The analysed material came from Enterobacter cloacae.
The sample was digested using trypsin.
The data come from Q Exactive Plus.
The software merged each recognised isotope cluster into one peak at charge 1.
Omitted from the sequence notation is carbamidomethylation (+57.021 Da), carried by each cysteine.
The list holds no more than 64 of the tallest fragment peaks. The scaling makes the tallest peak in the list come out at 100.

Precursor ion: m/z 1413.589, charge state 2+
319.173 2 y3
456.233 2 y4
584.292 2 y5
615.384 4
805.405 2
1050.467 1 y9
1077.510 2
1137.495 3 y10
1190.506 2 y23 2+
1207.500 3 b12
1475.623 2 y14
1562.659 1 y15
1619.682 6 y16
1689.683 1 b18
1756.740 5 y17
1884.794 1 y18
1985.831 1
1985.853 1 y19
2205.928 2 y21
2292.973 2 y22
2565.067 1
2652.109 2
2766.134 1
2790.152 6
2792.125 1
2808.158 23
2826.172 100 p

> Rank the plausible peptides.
{"SSSGQSSGYTQHGSGSGHSSSYEQHGSR": "99%"}